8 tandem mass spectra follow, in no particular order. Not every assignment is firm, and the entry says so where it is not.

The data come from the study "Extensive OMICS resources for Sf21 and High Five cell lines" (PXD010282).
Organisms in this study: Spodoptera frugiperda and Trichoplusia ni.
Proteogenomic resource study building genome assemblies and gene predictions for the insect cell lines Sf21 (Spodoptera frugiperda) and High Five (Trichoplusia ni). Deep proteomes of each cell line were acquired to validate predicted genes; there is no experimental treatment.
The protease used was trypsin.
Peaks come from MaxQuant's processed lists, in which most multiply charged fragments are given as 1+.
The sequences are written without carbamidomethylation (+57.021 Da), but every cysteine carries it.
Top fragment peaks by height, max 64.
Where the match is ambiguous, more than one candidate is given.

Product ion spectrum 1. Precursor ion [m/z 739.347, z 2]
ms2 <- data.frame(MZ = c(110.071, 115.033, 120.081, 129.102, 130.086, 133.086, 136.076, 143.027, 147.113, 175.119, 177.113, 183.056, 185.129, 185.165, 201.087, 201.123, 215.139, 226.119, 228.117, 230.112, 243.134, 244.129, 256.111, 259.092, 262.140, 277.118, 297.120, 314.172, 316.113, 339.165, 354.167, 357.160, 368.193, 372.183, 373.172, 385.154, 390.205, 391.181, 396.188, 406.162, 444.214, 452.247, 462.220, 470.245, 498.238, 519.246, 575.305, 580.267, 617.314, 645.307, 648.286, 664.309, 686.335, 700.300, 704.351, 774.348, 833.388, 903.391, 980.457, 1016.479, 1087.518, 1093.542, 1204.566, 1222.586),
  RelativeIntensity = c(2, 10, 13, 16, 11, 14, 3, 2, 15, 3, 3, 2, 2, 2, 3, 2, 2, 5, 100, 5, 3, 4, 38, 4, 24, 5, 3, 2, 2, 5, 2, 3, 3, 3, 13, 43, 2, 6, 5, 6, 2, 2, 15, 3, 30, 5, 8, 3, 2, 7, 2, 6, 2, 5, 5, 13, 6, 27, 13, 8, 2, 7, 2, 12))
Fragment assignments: no ion series assigned
Rank 1: unassigned

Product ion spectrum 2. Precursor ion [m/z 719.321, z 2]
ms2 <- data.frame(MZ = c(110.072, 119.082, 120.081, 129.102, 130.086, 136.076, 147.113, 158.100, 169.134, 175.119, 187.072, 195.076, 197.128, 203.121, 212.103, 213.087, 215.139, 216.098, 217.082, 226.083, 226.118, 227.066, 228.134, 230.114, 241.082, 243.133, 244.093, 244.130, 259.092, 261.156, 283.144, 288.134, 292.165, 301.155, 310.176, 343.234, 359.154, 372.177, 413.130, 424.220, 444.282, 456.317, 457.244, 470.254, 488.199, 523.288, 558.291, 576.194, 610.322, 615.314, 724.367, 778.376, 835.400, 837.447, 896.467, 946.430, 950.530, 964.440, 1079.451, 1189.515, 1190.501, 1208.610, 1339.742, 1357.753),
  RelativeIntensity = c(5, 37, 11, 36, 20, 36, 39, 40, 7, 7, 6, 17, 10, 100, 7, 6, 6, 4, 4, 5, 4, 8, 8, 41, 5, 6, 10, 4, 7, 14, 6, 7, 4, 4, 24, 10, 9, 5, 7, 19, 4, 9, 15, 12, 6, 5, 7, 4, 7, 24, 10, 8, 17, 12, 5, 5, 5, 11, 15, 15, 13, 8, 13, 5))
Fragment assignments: 147.11 (y1 +K), 310.18 (y2 +Y), 457.24 (y3 +F), 558.29 (y4 +T), 615.31 (y5 +G), 778.38 (y6 +Y), 835.40 (y7 +G), 964.44 (y8 +E), 129.10 (y1-H2O), 130.09 (y1-NH3), 292.17 (y2-H2O), 946.43 (y8-H2O), 1189.52 (y10-H2O), 1190.50 (y10-NH3), 203.12 (a2), 187.07 (EG internal), 216.10 (QN(+0.98)-CO internal), 228.13 (VQ internal), 244.09 (QN(+0.98) internal), 120.08 (imm(F)), 136.08 (imm(Y))
Rank 1: MVQN(+0.98)EGYGTFYK
P(correct): 99%
Next best: nothing close
PTMs: deamidation on N4
Formula: C65H92N14O21S
Cleavages seen: 8 of 11
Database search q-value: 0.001
Residues whose order the peaks leave open: M1-N4

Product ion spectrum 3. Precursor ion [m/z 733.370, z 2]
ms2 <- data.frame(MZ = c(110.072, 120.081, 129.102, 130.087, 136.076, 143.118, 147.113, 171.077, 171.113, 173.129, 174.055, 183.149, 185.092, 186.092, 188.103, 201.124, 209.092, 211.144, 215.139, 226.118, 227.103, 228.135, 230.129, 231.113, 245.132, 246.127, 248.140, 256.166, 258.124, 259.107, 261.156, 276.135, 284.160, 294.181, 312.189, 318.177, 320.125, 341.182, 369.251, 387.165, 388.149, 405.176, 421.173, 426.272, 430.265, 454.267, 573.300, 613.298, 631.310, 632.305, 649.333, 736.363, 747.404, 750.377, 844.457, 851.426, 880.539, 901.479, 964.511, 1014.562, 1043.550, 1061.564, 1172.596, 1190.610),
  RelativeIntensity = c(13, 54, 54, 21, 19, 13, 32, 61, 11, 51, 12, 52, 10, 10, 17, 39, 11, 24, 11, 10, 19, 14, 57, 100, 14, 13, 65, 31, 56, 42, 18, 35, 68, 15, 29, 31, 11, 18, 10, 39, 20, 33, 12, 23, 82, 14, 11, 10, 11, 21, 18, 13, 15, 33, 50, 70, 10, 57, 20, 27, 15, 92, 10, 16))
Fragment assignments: 147.11 (y1 +K), 261.16 (y2 +N), 318.18 (y3 +G), 649.33 (y5 +W(+31.99)L), 750.38 (y6 +T), 851.43 (y7 +T), 964.51 (y8 +L), 1061.56 (y9 +P), 1190.61 (y10 +E), 276.14 (b2 +QF), 405.18 (b3 +E), 129.10 (y1-H2O), 130.09 (y1-NH3), 632.31 (y5-NH3), 1043.55 (y9-H2O), 1172.60 (y10-H2O), 258.12 (b2-H2O), 259.11 (b2-NH3), 387.17 (b3-H2O), 388.15 (b3-NH3), 248.14 (a2), 421.17 (TTW(+31.99) internal), 631.31 (PLTTW(+31.99) internal), 120.08 (imm(F))
Rank 1: QFEPLTTW(+31.99)LGNK
P(correct): 90%
Next best: nothing close
PTMs: dioxidation on W8
Formula: C67H100N16O21
Cleavages seen: 9 of 11
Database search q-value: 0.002
Residues whose order the peaks leave open: Q1-F2, W8-L9

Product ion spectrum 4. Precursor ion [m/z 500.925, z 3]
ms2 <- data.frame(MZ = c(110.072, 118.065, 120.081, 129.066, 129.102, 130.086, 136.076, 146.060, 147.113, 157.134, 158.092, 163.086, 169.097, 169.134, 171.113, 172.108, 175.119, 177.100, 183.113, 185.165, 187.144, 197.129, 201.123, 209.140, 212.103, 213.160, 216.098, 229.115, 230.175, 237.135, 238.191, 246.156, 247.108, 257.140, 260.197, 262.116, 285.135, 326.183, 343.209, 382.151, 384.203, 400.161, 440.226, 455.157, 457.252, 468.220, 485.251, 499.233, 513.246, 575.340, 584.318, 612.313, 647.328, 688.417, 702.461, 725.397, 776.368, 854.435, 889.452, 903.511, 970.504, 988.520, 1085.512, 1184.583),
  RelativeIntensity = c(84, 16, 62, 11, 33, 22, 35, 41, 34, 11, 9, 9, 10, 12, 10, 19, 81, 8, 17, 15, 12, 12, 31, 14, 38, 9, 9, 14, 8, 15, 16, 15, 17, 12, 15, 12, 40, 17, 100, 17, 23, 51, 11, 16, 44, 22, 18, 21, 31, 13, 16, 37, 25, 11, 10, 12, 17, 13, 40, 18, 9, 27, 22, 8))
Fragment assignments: 175.12 (y1 +R), 246.16 (y2 +A), 343.21 (y3 +P), 172.11 (y3++), 457.25 (y4 +N), 647.33 (y5 +W(+3.99)), 776.37 (y6 +E), 889.45 (y7 +L), 988.52 (y8 +V), 229.12 (b2 +LD), 513.25 (b4 +FH), 612.31 (b5 +V), 725.40 (b6 +L), 854.44 (b7 +E), 158.09 (y1-NH3), 326.18 (y3-NH3), 440.23 (y4-NH3), 970.50 (y8-H2O), 201.12 (a2), 485.25 (a4), 584.32 (a5), 169.10 (PA internal), 185.17 (VL-CO internal), 209.14 (HV-CO internal), 212.10 (NP internal), 213.16 (VL internal), 237.14 (HV internal), 257.14 (FH-CO internal), 285.14 (FH internal), 384.20 (FHV internal), 400.16 (DFH internal), 499.23 (DFHV internal), 110.07 (imm(H)), 120.08 (imm(F))
Rank 1: LDFHVLEW(+3.99)NPAR
P(correct): 90%
Next best: nothing close
PTMs: oxidation to kynurenine on W8
Formula: C69H101N19O19
Cleavages seen: 9 of 11
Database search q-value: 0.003
Residues whose order the peaks leave open: L1-D2, F3-H4

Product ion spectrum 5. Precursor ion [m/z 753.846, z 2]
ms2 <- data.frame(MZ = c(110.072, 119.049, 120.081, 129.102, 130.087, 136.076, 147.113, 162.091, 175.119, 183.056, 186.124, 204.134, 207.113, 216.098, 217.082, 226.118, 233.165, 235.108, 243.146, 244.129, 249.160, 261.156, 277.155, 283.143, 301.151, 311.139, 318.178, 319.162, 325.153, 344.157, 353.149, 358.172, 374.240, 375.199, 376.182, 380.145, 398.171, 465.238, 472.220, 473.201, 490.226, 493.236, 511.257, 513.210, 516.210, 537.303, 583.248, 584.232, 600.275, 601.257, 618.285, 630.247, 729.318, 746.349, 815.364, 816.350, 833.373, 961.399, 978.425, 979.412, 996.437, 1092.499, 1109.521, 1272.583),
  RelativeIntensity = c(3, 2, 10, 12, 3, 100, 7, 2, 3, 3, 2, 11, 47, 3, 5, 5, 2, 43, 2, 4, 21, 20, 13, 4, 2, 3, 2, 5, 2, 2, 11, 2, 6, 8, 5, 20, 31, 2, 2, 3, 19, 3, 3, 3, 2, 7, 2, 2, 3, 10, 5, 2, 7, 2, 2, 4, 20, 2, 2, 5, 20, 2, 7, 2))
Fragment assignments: 147.11 (y1 +K), 204.13 (y2 +G), 318.18 (y3 +N), 375.20 (y4 +G), 490.23 (y5 +N(+0.98)), 618.29 (y6 +Q), 746.35 (y7 +Q), 833.37 (y8 +S), 996.44 (y9 +Y), 1109.52 (y10 +L), 1272.58 (y11 +Y), 235.11 (b2 +SF), 398.17 (b3 +Y), 511.26 (b4 +L), 129.10 (y1-H2O), 130.09 (y1-NH3), 186.12 (y2-H2O), 301.15 (y3-NH3), 358.17 (y4-NH3), 473.20 (y5-NH3), 601.26 (y6-NH3), 729.32 (y7-NH3), 815.36 (y8-H2O), 816.35 (y8-NH3), 978.43 (y9-H2O), 979.41 (y9-NH3), 1092.50 (y10-NH3), 207.11 (a2), 216.10 (SQ internal), 249.16 (YL-CO internal), 277.16 (YL internal), 283.14 (FY-CO internal), 311.14 (FY internal), 344.16 (SQQ internal), 120.08 (imm(F)), 136.08 (imm(Y))
Rank 1: SFYLYSQQN(+0.98)GNGK
P(correct): 55%
Next best: SFYLYSQQNGN(+0.98)GK 45%
Too few site-determining ions to place the modification firmly.

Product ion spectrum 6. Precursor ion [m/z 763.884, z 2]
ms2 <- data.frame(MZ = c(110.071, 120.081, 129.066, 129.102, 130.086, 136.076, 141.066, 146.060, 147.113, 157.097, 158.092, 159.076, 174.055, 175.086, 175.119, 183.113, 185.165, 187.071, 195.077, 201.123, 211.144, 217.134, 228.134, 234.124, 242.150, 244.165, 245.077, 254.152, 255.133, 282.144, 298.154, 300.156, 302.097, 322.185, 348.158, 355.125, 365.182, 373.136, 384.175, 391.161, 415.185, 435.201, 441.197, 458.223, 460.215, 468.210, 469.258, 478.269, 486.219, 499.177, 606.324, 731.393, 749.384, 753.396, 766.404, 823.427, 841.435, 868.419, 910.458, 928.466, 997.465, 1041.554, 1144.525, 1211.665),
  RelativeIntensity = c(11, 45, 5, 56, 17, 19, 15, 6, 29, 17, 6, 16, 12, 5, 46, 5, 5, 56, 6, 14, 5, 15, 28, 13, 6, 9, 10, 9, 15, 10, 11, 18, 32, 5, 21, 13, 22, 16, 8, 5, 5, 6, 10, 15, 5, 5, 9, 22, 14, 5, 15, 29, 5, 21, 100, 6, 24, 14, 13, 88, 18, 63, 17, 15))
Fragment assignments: 175.12 (y1 +R), 322.19 (y2 +F), 469.26 (y3 +F), 841.44 (y6 +GW(+15.99)L), 928.47 (y7 +S), 1041.55 (y8 +I), 1211.67 (y10 +GL), 606.32 (y10++), 187.07 (b2 +AD), 373.14 (b4 +EG), 486.22 (b5 +L), 158.09 (y1-NH3), 910.46 (y7-H2O), 355.13 (b4-H2O), 468.21 (b5-H2O), 159.08 (a2), 458.22 (a5), 282.14 (EGL-H2O internal), 300.16 (EGL internal), 302.10 (DEG internal), 415.19 (DEGL internal), 120.08 (imm(F))
Rank 1: ADEGLISGW(+15.99)LFFR
P(correct): 70%
Next best: nothing close

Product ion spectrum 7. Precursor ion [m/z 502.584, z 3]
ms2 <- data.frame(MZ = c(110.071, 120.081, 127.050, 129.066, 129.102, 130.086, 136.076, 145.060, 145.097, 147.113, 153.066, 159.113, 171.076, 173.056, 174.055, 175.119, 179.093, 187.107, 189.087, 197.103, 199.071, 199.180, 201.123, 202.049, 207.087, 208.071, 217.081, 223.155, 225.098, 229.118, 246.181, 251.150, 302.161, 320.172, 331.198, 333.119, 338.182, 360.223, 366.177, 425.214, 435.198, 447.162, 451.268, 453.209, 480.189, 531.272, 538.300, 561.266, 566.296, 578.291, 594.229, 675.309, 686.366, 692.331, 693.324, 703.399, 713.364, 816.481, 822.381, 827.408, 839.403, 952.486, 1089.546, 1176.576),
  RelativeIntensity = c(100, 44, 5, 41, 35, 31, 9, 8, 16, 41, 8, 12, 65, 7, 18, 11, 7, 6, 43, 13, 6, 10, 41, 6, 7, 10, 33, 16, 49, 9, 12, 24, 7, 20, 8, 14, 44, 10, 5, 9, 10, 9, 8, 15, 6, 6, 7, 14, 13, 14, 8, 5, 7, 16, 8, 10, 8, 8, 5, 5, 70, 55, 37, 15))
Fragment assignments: 147.11 (y1 +K), 246.18 (y2 +V), 360.22 (y3 +N), 578.29 (y4 +W(+31.99)), 692.33 (y5 +N), 839.40 (y6 +F), 952.49 (y7 +L), 1089.55 (y8 +H), 1176.58 (y9 +S), 217.08 (b2 +TD), 129.10 (y1-H2O), 130.09 (y1-NH3), 561.27 (y4-NH3), 675.31 (y5-NH3), 822.38 (y6-NH3), 199.07 (b2-H2O), 189.09 (a2), 197.10 (SH-CO internal), 201.12 (LS internal), 207.09 (SH-H2O internal), 223.16 (HL-CO internal), 225.10 (SH internal), 229.12 (DL internal), 251.15 (HL internal), 320.17 (LSH-H2O internal), 333.12 (NW(+31.99) internal), 338.18 (LSH internal), 447.16 (NW(+31.99)N internal), 451.27 (LSHL internal), 453.21 (DLSH internal), 480.19 (FNW(+31.99) internal), 594.23 (FNW(+31.99)N internal), 110.07 (imm(H)), 120.08 (imm(F))
Rank 1: TDLSHLFNW(+31.99)NVK
P(correct): 90%
Next best: nothing close
PTMs: dioxidation on W9
Formula: C68H100N18O21
Cleavages seen: 10 of 11
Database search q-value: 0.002
Residues whose order the peaks leave open: T1-D2

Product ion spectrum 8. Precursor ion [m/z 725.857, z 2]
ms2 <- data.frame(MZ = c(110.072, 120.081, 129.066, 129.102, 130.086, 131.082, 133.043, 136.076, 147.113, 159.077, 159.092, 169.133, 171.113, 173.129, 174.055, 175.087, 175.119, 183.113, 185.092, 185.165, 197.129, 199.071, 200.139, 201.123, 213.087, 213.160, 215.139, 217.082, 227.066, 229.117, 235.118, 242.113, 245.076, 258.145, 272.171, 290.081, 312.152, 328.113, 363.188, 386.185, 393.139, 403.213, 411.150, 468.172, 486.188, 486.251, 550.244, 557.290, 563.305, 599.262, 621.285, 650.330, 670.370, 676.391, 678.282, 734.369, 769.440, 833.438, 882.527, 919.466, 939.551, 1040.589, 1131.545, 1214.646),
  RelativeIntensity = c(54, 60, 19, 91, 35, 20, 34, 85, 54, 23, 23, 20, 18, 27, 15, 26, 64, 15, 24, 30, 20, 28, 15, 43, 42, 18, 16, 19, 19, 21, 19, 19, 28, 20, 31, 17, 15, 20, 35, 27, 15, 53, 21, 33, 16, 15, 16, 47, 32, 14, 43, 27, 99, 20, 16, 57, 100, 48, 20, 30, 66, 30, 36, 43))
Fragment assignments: 175.12 (y1 +R), 403.21 (y3 +PM), 550.24 (y4 +M(+15.99)), 621.29 (y5 +A), 734.37 (y6 +L), 833.44 (y7 +V), 245.08 (b2 +ED), 386.19 (y3-NH3), 486.25 (y4-CH4SO), 557.29 (y5-CH4SO), 670.37 (y6-CH4SO), 769.44 (y7-CH4SO), 882.53 (y8-CH4SO), 939.55 (y9-CH4SO), 1040.59 (y10-CH4SO), 227.07 (b2-H2O), 328.11 (b3-H2O), 486.19 (b5-H2O), 599.26 (b6-H2O), 217.08 (a2)
Rank 1: EDTTGLVLAM(+15.99)PMR with an M+1 precursor
P(correct): 99%
Next best: nothing close
PTMs: oxidation on M10
Formula: C60H104N16O21S2
Cleavages seen: 7 of 12
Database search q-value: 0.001
Residues whose order the peaks leave open: E1-D2, T3-L6, P11-M12